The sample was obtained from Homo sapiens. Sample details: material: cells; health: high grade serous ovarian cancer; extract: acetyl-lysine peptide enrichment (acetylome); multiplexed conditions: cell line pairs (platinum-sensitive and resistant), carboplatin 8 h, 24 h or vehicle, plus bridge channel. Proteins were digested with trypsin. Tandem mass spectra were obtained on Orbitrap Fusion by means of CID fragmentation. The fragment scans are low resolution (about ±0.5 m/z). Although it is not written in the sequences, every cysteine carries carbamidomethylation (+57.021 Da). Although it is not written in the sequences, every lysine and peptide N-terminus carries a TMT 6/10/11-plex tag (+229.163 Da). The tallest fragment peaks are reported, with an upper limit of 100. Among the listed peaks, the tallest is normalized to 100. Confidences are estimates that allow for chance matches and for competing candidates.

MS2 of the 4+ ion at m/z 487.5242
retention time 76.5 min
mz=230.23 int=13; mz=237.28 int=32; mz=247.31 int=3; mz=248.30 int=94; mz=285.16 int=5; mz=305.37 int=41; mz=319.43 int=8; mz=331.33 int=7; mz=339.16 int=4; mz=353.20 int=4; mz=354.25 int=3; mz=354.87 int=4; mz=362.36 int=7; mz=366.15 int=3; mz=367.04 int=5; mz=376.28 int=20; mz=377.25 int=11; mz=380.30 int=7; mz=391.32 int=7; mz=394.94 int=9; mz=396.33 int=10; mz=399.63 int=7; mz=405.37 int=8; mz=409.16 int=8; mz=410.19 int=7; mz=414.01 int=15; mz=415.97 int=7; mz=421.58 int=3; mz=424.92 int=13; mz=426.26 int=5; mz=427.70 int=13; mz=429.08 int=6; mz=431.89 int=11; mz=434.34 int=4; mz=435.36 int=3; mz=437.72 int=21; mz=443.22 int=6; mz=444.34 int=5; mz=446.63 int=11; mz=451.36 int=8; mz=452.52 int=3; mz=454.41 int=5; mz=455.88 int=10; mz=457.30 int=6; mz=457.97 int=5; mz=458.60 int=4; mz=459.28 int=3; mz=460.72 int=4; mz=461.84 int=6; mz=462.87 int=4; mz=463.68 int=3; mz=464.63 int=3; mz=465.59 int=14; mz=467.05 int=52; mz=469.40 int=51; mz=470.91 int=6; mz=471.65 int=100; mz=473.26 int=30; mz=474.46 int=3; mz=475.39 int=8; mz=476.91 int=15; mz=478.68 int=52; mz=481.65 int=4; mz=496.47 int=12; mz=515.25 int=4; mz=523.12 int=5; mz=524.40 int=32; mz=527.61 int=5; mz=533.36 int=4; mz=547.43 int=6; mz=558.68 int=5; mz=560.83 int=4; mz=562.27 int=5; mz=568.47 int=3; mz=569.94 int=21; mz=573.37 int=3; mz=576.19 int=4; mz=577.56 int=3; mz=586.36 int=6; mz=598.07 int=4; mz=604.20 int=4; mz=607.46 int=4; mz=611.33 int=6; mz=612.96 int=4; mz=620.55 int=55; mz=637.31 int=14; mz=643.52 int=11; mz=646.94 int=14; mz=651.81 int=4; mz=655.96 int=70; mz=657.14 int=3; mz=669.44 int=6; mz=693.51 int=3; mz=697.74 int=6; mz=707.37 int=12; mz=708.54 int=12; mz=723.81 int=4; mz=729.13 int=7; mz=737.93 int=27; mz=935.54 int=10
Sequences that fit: {"M[+15.9949]FIATFHFPHPK": 0.99}
Formula: C89[13C]8H141N19[15N]2O19S
Calculated monoisotopic mass: 1946.0642 Da
Matched intensity: 36%
Bond coverage: 9 of 11
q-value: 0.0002
Protein match: Torsin-3A (TOR3A, Q9H497)
Residues: 196-207
Observed mass: 1946.068 Da
Assigned peaks: 237.28 = y2++, 376.28 = y1+, 414.01 = y8+++, 427.70 = y5++, 437.72 = y9+++, 473.26 = y2+, 475.39 = y10+++, 478.68 = b6++, 496.47 = y6++, 524.40 = y11+++ or b2+, 569.94 = y7++, 620.55 = y8++, 637.31 = b3+, 646.94 = y9-H2O++, 655.96 = y9++, 707.37 = y4+, 737.93 = b10++